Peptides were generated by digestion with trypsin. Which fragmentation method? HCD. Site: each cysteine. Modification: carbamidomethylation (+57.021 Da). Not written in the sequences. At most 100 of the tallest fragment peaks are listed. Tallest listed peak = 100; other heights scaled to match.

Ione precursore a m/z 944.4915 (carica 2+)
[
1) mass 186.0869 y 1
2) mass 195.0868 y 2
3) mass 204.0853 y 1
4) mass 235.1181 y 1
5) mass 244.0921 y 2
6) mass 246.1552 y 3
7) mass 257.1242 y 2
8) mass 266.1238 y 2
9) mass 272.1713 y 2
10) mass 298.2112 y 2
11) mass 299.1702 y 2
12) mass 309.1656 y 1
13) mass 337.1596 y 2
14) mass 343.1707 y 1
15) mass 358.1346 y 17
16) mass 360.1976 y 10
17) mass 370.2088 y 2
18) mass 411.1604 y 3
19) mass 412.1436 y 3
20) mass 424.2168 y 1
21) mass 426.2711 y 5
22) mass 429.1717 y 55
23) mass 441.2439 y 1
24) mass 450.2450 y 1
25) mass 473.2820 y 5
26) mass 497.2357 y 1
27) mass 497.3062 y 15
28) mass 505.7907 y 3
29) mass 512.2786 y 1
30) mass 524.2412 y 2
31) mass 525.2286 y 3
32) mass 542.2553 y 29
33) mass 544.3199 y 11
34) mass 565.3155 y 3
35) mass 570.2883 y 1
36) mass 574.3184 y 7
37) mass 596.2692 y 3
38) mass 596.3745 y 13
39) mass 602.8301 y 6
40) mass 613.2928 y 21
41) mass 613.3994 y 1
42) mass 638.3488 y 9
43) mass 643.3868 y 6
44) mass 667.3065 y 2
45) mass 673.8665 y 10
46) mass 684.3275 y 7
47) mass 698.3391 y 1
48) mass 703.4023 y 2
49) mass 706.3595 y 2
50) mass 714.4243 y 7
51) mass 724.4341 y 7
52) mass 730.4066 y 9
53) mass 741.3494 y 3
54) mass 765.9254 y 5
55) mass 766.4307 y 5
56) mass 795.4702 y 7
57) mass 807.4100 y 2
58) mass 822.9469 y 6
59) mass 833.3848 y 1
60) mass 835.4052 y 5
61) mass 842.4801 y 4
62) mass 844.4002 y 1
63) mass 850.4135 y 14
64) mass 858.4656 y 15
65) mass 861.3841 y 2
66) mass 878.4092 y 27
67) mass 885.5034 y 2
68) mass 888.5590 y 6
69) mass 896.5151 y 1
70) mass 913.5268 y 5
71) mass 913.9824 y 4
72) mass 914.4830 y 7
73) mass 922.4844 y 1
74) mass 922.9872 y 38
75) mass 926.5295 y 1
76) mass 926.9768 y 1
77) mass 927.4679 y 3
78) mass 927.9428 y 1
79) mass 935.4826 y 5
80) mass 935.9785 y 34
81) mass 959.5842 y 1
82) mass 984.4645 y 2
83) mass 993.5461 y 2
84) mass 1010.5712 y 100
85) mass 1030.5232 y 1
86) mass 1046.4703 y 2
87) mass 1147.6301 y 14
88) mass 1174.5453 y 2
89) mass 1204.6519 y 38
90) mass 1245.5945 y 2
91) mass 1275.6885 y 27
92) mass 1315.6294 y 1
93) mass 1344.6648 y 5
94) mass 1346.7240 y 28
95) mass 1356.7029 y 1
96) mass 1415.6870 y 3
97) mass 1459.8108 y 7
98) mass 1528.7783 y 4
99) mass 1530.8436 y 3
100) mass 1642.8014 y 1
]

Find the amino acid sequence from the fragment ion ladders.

The 2+ precursor at m/z 944.4915 corresponds to a neutral mass of 1886.968 Da.

y series, read from the C-terminus, beginning at water plus a proton (19.018):
y2 246.1552: +227.1374 = a gap that could be A + R, or L/I + N, or Q + V
y3 360.1976: +114.0424 = N
y4 473.2820: +113.0844 = L/I
y5 544.3199: +71.0379 = A
y6 643.3868: +99.0669 = V
y7 714.4243: +71.0375 = A
y8 842.4801: +128.0558 = Q
y9 913.5268: +71.0467 = A
y10 1010.5712: +97.0444 = P
y11 1147.6301: +137.0589 = H
y12 1204.6519: +57.0218 = G
y13 1275.6885: +71.0366 = A
y14 1346.7240: +71.0355 = A
y15 1459.8108: +113.0868 = L/I
y16 1530.8436: +71.0328 = A
Remainder from the last y ion to MH+: 357.13 = an open gap

The b-ion series, read from the N-terminus, with a start of 1.007 (one proton):
b2 244.0921: +243.0848 = a gap that could be D + Q, or E + N, or G + W
b3 358.1346: +114.0425 = N
b4 429.1717: +71.0371 = A
b5 542.2553: +113.0836 = L/I
b6 613.2928: +71.0375 = A
b7 684.3275: +71.0347 = A
b8 741.3494: +57.0219 = G
b9 878.4092: +137.0598 = H
b 1245.5945: +367.1853 = an open gap
b 1344.6648: +99.0703 = V
b 1415.6870: +71.0222 = A
b 1528.7783: +113.0913 = L/I
Gap from the last b ion to MH+ - H2O: 341.19 = an open gap

That gives (243.0848 Da)NALAAGHPAQAVALN(227.1374 Da); these steps do not settle the rest. Mass does not tell L from I, so L stands for either.

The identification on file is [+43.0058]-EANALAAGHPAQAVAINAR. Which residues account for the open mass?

243.0848 Da is [+43.0058]-EA, whose residues add up to 243.086.
227.1374 Da is AR, whose residues add up to 227.138.
The peptide's calculated mass is 1886.971 Da.

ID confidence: very strong
Peak assignments: 186.0869 int. AN; 195.0868 int. GH; 235.1181 int. HP; 244.0921 b2; 246.1552 y2; 257.1242 int. ANA; 266.1238 int. AGH; 299.1702 int. NAL; 337.1596 int. AAGH; 343.1707 y3-NH3; 358.1346 b3; 360.1976 y3; 370.2088 int. ANAL; 411.1604 b4-H2O; 412.1436 b4-NH3; 429.1717 b4; 473.2820 y4; 505.7907 y10^2; 524.2412 b5-H2O; 525.2286 b5-NH3; 542.2553 b5; 544.3199 y5; 574.3184 y11^2; 596.2692 b6-NH3; 602.8301 y12^2; 613.2928 b6; 638.3488 y13^2; 643.3868 y6; 667.3065 b7-NH3; 673.8665 y14^2; 684.3275 b7; 714.4243 y7; 730.4066 y15^2; 741.3494 b8; 765.9254 y16^2; 766.4307 y16^2+i; 822.9469 y17^2; 842.4801 y8; 850.4135 a9; 858.4656 y18^2; 861.3841 b9-NH3; 878.4092 b9; 913.5268 y9; 935.4826 precursor-H2O^2; 935.9785 precursor-NH3^2; 993.5461 y10-NH3; 1010.5712 y10; 1147.6301 y11; 1204.6519 y12; 1245.5945 b13; 1275.6885 y13; 1344.6648 b14; 1346.7240 y14; 1415.6870 b15; 1459.8108 y15; 1528.7783 b16; 1530.8436 y16